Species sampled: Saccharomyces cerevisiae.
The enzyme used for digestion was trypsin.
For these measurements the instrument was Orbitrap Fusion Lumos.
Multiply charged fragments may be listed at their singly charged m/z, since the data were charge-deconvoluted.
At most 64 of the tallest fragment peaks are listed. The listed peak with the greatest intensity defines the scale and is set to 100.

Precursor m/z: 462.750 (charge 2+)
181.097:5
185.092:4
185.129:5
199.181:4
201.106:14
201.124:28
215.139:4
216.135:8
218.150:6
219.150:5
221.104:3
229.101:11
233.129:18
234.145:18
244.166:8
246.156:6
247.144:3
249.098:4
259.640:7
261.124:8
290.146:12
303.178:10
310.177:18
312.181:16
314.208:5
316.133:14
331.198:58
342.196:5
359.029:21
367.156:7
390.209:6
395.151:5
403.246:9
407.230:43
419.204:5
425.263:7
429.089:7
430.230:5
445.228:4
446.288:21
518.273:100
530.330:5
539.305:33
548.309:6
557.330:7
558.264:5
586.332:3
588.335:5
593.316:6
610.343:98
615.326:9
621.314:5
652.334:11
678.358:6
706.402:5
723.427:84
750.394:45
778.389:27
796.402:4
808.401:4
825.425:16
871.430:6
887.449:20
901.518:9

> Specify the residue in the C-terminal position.
K (lysine).

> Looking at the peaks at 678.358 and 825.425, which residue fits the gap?
Delta = 147.067; match: phenylalanine (F) (residue mass 147.068).

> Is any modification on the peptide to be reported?
No, nothing to report.

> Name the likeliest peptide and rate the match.
VFRDPYK [firm]

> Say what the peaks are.
518.273 (b4) | 750.394 (a6) | 407.230 (y3) | 778.389 (b6) | 310.177 (y2) | 825.425 (y6) | 615.326 (b5) | 403.246 (b3) | 259.640 (b4++) | 678.358 (y5) | 219.150 (a2) | 419.204 (int FRD) | 808.401 (y6-NH3) | 247.144 (b2)

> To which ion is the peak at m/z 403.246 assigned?
The ion observed at m/z 403.246 is b3. It represents the first 3 residues (VFR), charge 1+.